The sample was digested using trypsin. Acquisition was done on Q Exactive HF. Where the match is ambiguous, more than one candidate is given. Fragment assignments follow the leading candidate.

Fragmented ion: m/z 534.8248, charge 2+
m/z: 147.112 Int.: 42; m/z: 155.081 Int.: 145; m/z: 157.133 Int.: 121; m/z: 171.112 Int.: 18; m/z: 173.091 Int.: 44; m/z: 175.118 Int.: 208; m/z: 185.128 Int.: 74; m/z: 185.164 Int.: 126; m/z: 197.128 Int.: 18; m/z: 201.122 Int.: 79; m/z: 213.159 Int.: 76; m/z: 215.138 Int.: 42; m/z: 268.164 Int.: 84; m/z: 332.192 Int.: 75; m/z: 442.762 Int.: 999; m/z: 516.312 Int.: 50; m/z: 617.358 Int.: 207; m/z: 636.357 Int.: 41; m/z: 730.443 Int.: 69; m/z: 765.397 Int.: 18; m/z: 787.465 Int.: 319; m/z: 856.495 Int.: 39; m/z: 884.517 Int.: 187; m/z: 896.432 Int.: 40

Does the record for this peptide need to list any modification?
No modifications to list.

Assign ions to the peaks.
[(147.112, "y1 +K"), (332.192, "y4 +AGG"), (516.312, "y6 +AI"), (617.358, "y7 +T"), (730.443, "y8 +L"), (787.465, "y9 +G"), (884.517, "y10 +P"), (442.762, "y10²⁺"), (185.128, "b2 +IA"), (157.133, "a2"), (155.081, "internal PG"), (171.112, "internal GL"), (173.091, "internal TA"), (197.128, "internal LT-H2O"), (215.138, "internal LT"), (268.164, "internal PGL")]

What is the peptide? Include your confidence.
1. IAPGLTAIAGGK - 99%

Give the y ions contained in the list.
y1, y4, y6, y7, y8, y9 and y10.

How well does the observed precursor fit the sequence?
Using the theoretical m/z of 534.8242, one obtains an error of +1.1 ppm.